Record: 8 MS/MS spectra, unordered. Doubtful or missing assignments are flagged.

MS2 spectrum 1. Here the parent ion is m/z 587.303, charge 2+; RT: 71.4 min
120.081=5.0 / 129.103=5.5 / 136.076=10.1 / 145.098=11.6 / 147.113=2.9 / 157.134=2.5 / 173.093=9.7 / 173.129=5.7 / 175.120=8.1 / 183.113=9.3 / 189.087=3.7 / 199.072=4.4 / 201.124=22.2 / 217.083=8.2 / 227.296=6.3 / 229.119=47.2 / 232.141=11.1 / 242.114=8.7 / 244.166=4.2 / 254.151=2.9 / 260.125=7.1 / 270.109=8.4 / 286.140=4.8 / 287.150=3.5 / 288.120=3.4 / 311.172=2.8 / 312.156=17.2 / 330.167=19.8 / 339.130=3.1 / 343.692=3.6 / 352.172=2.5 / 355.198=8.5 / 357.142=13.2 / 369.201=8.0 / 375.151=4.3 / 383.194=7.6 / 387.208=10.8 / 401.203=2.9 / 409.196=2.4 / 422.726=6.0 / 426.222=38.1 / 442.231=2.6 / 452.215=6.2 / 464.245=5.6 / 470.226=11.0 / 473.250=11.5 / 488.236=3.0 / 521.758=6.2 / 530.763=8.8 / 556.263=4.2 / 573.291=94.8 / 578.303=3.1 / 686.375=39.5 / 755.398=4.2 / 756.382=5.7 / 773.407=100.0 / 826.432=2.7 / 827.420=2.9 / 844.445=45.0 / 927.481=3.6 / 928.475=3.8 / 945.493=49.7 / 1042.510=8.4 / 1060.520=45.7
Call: IDTASIFGHGR
Match confidence: 99%
Other contenders: n/a
Formula: C51H80N16O16
What each peak is: 773.407 is y7, 573.291 is y5, 945.493 is y9, 229.119 is b2, 1060.520 is y10, 844.445 is y8, 686.375 is y6, 426.222 is y4, 201.124 is a2, 330.167 is b3, 312.156 is b3-H2O, 145.098 is internal TA-CO, 473.250 is y9^2, 232.141 is y2, 470.226 is b5-H2O, 387.208 is y7^2, 173.093 is internal TA, 530.763 is y10^2, 242.114 is internal TAS-H2O, 270.109 is internal DTA-H2O, 1042.510 is y10-H2O, 217.083 is internal DT, 175.120 is y1, 369.201 is y3, 383.194 is b4-H2O, 260.125 is internal TAS, 521.758 is y10-H2O^2, 422.726 is y8^2, 756.382 is y7-NH3, 464.245 is y9-H2O^2, 120.081 is immonium F, 199.072 is internal DT-H2O, 375.151 is internal DTAS, 556.263 is y5-NH3, 755.398 is y7-H2O, 928.475 is y9-NH3, 189.087 is internal DT-CO, 343.692 is y6^2, 927.481 is y9-H2O, 287.150 is y5^2, 288.120 is internal DTA, 578.303 is precursor-H2O^2, 488.236 is b5, 401.203 is b4, 827.420 is y8-NH3, 826.432 is y8-H2O, 352.172 is y3-NH3, 409.196 is y4-NH3

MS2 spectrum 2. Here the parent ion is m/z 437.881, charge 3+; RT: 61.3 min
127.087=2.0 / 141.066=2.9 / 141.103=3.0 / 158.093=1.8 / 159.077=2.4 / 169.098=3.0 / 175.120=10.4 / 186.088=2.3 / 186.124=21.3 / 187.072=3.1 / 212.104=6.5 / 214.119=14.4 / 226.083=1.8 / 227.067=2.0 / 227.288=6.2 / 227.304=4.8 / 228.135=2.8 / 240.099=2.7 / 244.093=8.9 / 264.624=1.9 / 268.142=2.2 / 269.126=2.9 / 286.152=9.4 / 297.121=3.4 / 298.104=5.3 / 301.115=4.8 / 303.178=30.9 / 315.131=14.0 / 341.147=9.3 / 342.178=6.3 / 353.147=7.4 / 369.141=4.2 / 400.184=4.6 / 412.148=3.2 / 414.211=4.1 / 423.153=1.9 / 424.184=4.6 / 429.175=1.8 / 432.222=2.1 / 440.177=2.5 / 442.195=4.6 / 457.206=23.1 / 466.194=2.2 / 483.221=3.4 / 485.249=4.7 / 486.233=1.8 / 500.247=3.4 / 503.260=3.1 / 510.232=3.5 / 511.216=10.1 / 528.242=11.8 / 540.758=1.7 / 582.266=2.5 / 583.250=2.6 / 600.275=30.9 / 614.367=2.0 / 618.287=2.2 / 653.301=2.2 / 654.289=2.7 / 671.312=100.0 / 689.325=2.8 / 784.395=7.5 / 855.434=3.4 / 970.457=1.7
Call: none found

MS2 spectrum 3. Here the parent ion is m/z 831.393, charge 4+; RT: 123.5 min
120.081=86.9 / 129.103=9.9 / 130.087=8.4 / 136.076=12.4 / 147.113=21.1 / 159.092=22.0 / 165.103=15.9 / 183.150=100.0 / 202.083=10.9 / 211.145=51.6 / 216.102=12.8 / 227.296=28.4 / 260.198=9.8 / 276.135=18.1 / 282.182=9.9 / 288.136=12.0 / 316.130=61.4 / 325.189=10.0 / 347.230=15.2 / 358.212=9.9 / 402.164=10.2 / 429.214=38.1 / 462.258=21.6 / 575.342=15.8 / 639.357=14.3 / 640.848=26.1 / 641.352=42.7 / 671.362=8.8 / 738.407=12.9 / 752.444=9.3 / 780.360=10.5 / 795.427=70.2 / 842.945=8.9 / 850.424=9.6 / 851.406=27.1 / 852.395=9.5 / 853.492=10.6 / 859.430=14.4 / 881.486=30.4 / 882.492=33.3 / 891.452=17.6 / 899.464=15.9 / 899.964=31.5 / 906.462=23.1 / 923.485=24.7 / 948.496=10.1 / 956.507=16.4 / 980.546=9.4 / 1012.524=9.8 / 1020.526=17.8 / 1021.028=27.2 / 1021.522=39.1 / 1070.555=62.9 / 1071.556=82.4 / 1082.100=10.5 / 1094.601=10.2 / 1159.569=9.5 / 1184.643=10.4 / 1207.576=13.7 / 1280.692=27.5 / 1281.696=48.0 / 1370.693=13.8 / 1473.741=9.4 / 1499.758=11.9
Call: SNEAMATDSNSGLIDVPLAQTGEGIAEC(mmts)ELLK
Match confidence: 90%
Other contenders: n/a
Formula: C137H228N36O53S3
What each peak is: 1070.555 is y20-H2O^2, 1021.522 is y9, 899.964 is y17-H2O^2, 851.406 is y7, 147.113 is y1, 859.430 is y16^2, 1207.576 is y11, 202.083 is b2, 780.360 is y6, 402.164 is b4, 129.103 is y1-H2O, 260.198 is y2, 850.424 is y16-H2O^2, 130.087 is y1-NH3

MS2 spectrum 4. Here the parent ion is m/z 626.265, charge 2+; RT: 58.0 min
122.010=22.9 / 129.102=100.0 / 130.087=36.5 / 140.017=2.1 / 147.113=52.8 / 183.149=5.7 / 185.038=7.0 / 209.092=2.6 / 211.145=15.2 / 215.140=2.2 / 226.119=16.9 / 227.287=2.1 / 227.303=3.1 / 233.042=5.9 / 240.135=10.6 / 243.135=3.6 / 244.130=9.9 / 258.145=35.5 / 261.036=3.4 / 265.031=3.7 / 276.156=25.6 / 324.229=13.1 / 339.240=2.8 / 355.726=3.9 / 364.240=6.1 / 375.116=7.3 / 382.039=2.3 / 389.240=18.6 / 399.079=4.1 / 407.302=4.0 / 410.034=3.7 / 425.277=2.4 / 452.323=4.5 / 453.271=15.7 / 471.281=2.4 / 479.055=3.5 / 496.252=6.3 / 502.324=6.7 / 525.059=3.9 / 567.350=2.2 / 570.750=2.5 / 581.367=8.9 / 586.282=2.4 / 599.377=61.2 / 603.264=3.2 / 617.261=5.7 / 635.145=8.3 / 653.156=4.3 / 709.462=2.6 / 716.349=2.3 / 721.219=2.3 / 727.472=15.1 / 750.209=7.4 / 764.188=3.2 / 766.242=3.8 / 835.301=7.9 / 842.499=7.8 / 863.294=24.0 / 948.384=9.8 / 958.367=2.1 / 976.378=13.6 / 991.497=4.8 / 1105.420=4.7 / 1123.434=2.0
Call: (pyro)-EC(mmts)C(mmts)DKPLLEK
Match confidence: 90%
Other contenders: n/a
Formula: C51H86N12O16S4
What each peak is: 129.102 is y1-H2O, 599.377 is y5, 147.113 is y1, 130.087 is y1-NH3, 258.145 is y2-H2O, 276.156 is y2, 863.294 is b7, 389.240 is y3, 453.271 is internal PLLE, 211.145 is internal PL, 727.472 is y6, 976.378 is b8, 324.229 is internal PLL, 244.130 is internal DK, 948.384 is a8, 581.367 is y5-H2O, 635.145 is b5-H2O, 835.301 is a7, 842.499 is y7, 750.209 is b6, 502.324 is y4, 496.252 is y8^2, 364.240 is y6^2, 233.042 is a2, 617.261 is precursor-H2O^2, 183.149 is internal PL-CO, 991.497 is y8, 1105.420 is b9, 452.323 is internal KPLL, 653.156 is b5, 355.726 is y6-NH3^2, 525.059 is b4, 410.034 is b3, 265.031 is internal C(mmts)D, 243.135 is internal LE, 261.036 is b2, 339.240 is internal KPL, 709.462 is y6-H2O, 570.750 is y9^2, 382.039 is a3, 215.140 is internal LE-CO, 958.367 is b8-H2O

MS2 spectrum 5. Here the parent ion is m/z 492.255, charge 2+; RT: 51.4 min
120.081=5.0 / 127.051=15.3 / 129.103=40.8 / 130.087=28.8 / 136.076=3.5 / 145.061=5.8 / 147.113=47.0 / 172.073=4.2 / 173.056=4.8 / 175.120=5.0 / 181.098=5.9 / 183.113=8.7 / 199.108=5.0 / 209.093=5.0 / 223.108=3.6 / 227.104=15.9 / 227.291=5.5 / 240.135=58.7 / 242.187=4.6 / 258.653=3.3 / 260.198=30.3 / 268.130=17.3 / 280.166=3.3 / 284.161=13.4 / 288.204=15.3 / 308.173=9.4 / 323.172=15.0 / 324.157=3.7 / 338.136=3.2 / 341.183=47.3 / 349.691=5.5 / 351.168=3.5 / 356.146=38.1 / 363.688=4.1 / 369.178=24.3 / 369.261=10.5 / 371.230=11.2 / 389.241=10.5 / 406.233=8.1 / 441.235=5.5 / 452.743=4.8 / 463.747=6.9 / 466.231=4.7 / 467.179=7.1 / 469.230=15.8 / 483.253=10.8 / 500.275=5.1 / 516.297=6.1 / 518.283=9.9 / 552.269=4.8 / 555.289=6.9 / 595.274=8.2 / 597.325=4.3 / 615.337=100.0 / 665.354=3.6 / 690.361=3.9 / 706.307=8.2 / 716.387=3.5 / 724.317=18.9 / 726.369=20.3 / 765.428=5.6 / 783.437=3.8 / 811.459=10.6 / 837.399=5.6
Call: GDLT(-h2o)PEELK
Match confidence: 55%
Other contenders: n/a
What each peak is: 615.337 is y5, 341.183 is a4, 147.113 is y1, 129.103 is y1-H2O, 356.146 is internal PEE, 260.198 is y2, 130.087 is y1-NH3, 369.178 is b4, 724.317 is b7, 268.130 is b3-H2O, 227.104 is internal PE, 469.230 is internal PEEL, 371.230 is y3-H2O, 483.253 is precursor-H2O^2, 811.459 is y7, 389.241 is y3, 518.283 is y4, 308.173 is y5^2, 706.307 is b7-H2O, 595.274 is b6, 406.233 is y7^2, 463.747 is y8^2, 181.098 is internal T(-h2o)P, 145.061 is a2, 837.399 is b8, 349.691 is y6^2, 500.275 is y4-H2O, 209.093 is internal PE-H2O, 199.108 is internal PE-CO, 173.056 is b2, 466.231 is b5, 242.187 is y2-H2O, 597.325 is y5-H2O, 351.168 is b4-H2O, 338.136 is internal PEE-H2O

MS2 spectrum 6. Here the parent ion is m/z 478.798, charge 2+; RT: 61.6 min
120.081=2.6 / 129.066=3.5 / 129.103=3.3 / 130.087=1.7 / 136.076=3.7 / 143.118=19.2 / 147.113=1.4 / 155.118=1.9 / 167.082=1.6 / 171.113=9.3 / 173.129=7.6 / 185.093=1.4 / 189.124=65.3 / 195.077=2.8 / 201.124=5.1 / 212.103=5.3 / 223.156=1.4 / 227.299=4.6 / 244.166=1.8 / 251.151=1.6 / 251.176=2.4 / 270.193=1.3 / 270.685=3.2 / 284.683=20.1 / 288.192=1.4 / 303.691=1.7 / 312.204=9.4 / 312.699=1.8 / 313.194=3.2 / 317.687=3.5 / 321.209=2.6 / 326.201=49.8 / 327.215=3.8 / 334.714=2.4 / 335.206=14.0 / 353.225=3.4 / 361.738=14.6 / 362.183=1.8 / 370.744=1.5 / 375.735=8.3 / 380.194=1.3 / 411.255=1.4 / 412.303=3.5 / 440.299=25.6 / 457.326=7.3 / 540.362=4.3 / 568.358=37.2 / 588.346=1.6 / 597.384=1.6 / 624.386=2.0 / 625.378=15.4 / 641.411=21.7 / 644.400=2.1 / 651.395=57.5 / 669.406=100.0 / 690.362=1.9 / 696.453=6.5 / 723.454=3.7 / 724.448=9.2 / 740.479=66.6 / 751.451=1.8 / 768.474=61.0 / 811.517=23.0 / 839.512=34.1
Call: RLGIQTVAV
Match confidence: 99%
Other contenders: n/a
Formula: C42H77N13O12
What each peak is: 669.406 is b6, 740.479 is a7, 189.124 is y2, 768.474 is b7, 651.395 is b6-H2O, 326.201 is b6-H2O^2, 568.358 is b5, 839.512 is b8, 440.299 is b4, 811.517 is a8, 641.411 is a6, 284.683 is b5^2, 335.206 is b6^2, 171.113 is y2-H2O, 375.735 is b7-H2O^2, 173.129 is internal TV-CO, 201.124 is internal TV, 540.362 is a5, 327.215 is b3, 412.303 is a4, 751.451 is b7-NH3, 288.192 is y3, 411.255 is b8-H2O^2, 270.193 is b2

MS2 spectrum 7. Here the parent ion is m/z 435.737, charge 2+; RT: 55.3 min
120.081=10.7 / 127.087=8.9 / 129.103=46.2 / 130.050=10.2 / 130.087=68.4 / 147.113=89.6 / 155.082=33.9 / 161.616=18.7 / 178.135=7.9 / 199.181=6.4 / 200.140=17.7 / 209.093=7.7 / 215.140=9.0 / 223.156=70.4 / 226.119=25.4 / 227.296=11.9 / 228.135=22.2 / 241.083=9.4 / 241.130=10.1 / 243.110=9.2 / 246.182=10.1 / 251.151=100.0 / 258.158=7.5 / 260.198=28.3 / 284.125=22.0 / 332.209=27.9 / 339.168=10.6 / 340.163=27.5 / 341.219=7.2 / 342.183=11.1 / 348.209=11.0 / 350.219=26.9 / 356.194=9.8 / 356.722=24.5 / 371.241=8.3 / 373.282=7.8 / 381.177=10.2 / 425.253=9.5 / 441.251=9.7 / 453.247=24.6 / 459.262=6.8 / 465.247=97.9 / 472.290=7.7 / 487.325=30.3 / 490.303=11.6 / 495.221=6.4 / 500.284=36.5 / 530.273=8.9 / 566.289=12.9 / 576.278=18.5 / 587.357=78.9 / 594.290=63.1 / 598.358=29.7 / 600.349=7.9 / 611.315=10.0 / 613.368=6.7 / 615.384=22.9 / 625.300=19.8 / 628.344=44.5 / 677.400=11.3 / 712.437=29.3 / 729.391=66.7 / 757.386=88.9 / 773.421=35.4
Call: PGEPPFVK
Match confidence: 90%
Other contenders: n/a
Formula: C42H63N9O11
What each peak is: 147.113 is y1, 587.357 is y5, 130.087 is y1-NH3, 129.103 is y1-H2O, 773.421 is y7, 155.082 is b2, 284.125 is b3, 625.300 is b6, 490.303 is y4, 342.183 is internal PPF, 120.081 is immonium F, 381.177 is b4, 246.182 is y2, 441.251 is internal PPFV, 127.087 is a2, 472.290 is y4-H2O

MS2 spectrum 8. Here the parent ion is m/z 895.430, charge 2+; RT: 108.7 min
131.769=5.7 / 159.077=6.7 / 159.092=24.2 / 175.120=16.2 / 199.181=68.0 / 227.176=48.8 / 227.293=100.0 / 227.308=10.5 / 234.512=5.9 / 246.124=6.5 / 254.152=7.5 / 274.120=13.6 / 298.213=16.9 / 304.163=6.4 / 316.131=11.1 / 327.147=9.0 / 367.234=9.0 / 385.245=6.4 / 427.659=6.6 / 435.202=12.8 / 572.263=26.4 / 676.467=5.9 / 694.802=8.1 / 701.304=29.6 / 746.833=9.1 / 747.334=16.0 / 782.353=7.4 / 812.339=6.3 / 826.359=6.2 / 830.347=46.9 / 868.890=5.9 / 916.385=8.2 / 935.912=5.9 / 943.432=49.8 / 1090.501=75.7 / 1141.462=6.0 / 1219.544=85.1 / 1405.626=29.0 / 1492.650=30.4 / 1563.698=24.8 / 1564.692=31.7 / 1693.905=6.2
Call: LLASWEFLEEHMER
Match confidence: 99%
Other contenders: n/a
Formula: C81H120N20O24S
What each peak is: 1219.544 is y9, 1090.501 is y8, 199.181 is a2, 943.432 is y7, 227.176 is b2, 830.347 is y6, 1564.692 is y12 M+1, 1492.650 is y11, 701.304 is y5, 1405.626 is y10, 572.263 is y4, 1563.698 is y12, 159.092 is immonium W, 298.213 is b3, 175.120 is y1, 747.334 is y11^2 M+1, 274.120 is internal SW, 435.202 is y3, 316.131 is internal WE, 746.833 is y11^2, 367.234 is b4-H2O, 694.802 is y10-NH3^2, 782.353 is y12^2, 159.077 is internal AS, 246.124 is internal SW-CO, 304.163 is y2, 385.245 is b4, 812.339 is y6-H2O

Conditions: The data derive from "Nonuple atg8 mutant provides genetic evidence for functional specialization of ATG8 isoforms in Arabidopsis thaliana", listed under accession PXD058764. The sample was taken from Arabidopsis thaliana. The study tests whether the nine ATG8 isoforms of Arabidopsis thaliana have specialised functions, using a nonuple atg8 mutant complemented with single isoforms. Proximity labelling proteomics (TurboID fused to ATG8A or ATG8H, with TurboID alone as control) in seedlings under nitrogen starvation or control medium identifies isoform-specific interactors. Recorded for this sample: strain: Col-0; material: seedlings, 7-day-old; extract: streptavidin pull-down of biotinylated proteins, on-bead trypsin digest. The peptides come from proteins digested with trypsin. Fragmentation was carried out by HCD, with Orbitrap Exploris 480 as the instrument.